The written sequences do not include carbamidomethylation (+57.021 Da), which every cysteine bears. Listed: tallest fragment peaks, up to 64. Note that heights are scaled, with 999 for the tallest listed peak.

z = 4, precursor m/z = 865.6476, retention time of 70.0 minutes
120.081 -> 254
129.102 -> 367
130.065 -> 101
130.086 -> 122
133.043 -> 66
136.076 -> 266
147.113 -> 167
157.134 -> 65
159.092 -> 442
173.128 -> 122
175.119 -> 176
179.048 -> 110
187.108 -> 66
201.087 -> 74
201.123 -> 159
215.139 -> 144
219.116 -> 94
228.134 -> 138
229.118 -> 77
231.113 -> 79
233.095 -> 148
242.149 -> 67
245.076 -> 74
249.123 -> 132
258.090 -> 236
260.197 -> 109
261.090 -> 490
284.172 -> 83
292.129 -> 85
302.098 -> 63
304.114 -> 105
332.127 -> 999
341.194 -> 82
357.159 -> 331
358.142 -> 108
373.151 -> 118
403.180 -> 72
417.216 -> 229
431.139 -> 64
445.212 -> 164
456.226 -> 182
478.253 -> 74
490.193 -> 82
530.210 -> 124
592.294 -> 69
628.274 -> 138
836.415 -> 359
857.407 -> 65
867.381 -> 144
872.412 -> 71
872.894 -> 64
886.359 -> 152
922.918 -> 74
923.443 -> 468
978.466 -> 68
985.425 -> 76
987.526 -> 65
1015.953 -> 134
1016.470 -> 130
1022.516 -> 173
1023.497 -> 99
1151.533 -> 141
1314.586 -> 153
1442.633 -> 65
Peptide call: MEAIPCVVGDEEVWTSDVQ[Deamidated]YQVSPFNHGHK
Certainty: uncertain, 45%
Close rivals: MEAIPCVVGDEEVWTSDVQYQ[Deamidated]VSPFNHGHK, uncertain, 40%
Positional isomers that this scan does not fully resolve.
Protein match: Delta-1-pyrroline-5-carboxylate dehydrogenase, mitochondrial (ALDH4A1, P30038) | Protein positions: 61-90 | Organism: Homo sapiens | Measured neutral mass: 3458.561 Da
Matched peaks under the best match: immonium F = 120.081, y1-H2O = 129.102, y1-NH3 = 130.086, immonium C(cam) = 133.043, immonium Y = 136.076, y1 = 147.113, immonium W = 159.092, VS internal = 187.108, EA internal = 201.087, EV-CO internal = 201.123, QV internal = 228.134, EV internal = 229.118, y4-NH3++ = 231.113, a2 = 233.095, DE internal = 245.076, PC internal = 258.090, b2 = 261.090, y2 = 284.172, YQ internal = 292.129, GDE internal = 302.098, TSD internal = 304.114, b3 = 332.127, y3 = 341.194, PCV internal = 357.159, TSDV internal = 403.180, a4 = 417.216, GDEE internal = 431.139, b4 = 445.212, PCVV internal = 456.226, y4 = 478.253, WTSD internal = 490.193, y5 = 592.294, PCVVGD internal = 628.274, y7 = 836.415, y15++ = 872.412, y8 = 923.443, y9 = 1022.516

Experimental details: Taxonomy: Homo sapiens. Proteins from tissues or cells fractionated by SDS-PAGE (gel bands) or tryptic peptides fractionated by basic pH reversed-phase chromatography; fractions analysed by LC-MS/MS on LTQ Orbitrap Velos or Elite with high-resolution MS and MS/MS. Sample conditions: clinical group: histologically normal; time: fetal; material: liver; extract: basic reversed-phase peptide fractionation; method: basic reversed-phase fractionation, LTQ Orbitrap Elite; fraction: 07. The digestion used trypsin. Fragmentation technique: HCD.